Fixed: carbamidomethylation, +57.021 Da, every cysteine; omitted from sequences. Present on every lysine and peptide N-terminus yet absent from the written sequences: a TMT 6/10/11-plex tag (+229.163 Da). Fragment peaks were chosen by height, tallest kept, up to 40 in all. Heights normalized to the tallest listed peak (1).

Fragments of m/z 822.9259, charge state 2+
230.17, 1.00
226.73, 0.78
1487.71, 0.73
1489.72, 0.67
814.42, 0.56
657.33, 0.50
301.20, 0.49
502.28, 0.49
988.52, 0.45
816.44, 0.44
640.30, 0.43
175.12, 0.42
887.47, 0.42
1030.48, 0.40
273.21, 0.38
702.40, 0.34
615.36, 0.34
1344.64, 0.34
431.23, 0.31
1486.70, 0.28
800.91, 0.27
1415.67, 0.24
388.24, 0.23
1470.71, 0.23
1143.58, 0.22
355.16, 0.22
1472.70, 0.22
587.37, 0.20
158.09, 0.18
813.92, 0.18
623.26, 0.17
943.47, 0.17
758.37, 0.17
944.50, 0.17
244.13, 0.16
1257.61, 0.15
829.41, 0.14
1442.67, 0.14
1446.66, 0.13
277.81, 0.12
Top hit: ASNLSNATPEQQR
Conf.: high, 99%
Modifications: only the fixed ones
Mass error: -3.5 ppm
Backbone bonds with an ion: 10 of 12
Specificity: one end was not made by the enzyme
Peak identities: y1+ = 175.12, y3+ = 431.23, y5+ = 657.33, y6+ = 758.37, y7+ = 829.41, y8+ = 943.47, y9+ = 1030.48, y10+ = 1143.58, y11+ = 1257.61, y12+ = 1344.64, b1+ = 301.20, b2+ = 388.24, b3+ = 502.28, b4+ = 615.36, b5+ = 702.40, b6+ = 816.44, b7+ = 887.47, b8+ = 988.52, b12+ = 1470.71, y1-NH3+ = 158.09, y5-NH3+ = 640.30, a1+ = 273.21, a4+ = 587.37, p-H2O++ = 813.92, p-NH3++ = 814.42, int PEQ = 355.16, whole tag = 230.17

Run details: Origin (species): Arabidopsis thaliana. Sample conditions: material: whole seedlings. The digesting enzyme was trypsin. Measured on Q Exactive (HCD).